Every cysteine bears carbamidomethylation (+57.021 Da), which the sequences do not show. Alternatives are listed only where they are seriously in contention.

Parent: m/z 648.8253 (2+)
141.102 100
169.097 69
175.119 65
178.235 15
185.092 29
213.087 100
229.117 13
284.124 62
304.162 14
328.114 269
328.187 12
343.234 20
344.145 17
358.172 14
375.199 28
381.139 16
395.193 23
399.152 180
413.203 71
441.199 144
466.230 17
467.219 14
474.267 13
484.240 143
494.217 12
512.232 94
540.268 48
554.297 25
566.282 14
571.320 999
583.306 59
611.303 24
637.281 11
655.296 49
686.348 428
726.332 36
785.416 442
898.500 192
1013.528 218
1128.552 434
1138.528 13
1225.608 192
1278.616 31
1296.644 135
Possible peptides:
1. APDDLVDPVAER (confident, 99%)
PTMs: none
Chemical formula: C55H89N15O21
Calculated mass: 1295.6357 Da
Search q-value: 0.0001
From protein: Moesin/ezrin/radixin homolog 1 (LOC113501302, A0A7E5WBV4)
Stretches of unproven order: none
Annotation:
141.102 100 a2
169.097 69 b2
175.119 65 y1
178.235 15 none
185.092 29 internal PD-CO
213.087 100 internal PD
229.117 13 internal DL
284.124 62 b3
304.162 14 y2
328.114 269 internal PDD
328.187 12 internal DLV
343.234 20 none
344.145 17 internal DDL
358.172 14 y3-NH3
375.199 28 y3
381.139 16 b4-H2O
395.193 23 none
399.152 180 b4
413.203 71 none
441.199 144 internal PDDL
466.230 17 none
467.219 14 none
474.267 13 y4
484.240 143 a5
494.217 12 none
512.232 94 b5
540.268 48 internal PDDLV
554.297 25 y5-NH3
566.282 14 none
571.320 999 y5
583.306 59 a6
611.303 24 b6
637.281 11 none
655.296 49 internal PDDLVD
686.348 428 y6
726.332 36 b7
785.416 442 y7
898.500 192 y8
1013.528 218 y9
1128.552 434 y10
1138.528 13 none
1225.608 192 y11
1278.616 31 none
1296.644 135 p

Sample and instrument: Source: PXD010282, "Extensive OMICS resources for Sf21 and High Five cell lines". Species listed for the study: Spodoptera frugiperda and Trichoplusia ni. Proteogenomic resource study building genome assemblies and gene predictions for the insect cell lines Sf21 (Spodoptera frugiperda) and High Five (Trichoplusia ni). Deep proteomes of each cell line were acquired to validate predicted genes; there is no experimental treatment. Sample details: strain: High Five; material: cells; extract: tryptic peptides, high pH reversed-phase prefractionated; method: MaxQuant Andromeda peak list, HCD FTMS. Peptides were produced with trypsin as the protease. Processing: isotope clusters collapsed and converted to charge 1; other peaks left as measured.